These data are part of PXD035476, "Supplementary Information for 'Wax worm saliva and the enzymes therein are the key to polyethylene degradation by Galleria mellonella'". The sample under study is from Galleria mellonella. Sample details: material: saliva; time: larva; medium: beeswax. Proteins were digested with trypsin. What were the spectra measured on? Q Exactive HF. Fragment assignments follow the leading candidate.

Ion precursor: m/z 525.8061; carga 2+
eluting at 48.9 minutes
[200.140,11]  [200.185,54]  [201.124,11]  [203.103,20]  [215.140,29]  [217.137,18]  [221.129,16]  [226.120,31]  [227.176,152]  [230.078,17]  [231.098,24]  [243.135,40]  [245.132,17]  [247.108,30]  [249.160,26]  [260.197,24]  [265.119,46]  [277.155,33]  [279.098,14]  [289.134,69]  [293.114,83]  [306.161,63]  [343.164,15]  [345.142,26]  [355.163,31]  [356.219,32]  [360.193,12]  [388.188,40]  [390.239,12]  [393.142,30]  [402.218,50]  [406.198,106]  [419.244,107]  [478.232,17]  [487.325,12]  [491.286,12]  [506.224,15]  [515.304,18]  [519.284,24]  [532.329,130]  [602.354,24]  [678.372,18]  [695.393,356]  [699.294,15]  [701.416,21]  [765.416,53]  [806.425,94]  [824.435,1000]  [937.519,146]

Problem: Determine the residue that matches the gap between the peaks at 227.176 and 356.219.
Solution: The residue matching the gap of 129.043 is glutamate (E), residue mass 129.043.

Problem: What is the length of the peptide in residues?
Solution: The peptide is 8 residues long.

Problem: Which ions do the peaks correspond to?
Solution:
306.16,y2
419.24,y3
532.33,y4
695.39,y5
824.44,y6
937.52,y7
227.18,b2
356.22,b3
519.28,b4
289.13,y2-NH3
402.22,y3-NH3
515.30,y4-NH3
678.37,y5-NH3
806.43,y6-H2O
491.29,a4
215.14,int IE-CO
217.14,int LM-CO
243.14,int IE
245.13,int LM
249.16,int YL-CO
265.12,int EY-CO
277.16,int YL
293.11,int EY
388.19,int IEY-H2O
390.24,int YLL
406.20,int IEY

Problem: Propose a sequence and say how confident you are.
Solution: LIEYLLMR
Probability: 99%

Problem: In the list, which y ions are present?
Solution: y2, y3, y4, y5, y6 and y7.

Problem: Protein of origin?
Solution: Ferritin (LOC113510018, A0A6J1W8Q2), residues 94 to 101; it is shared, with other genes numbering 1.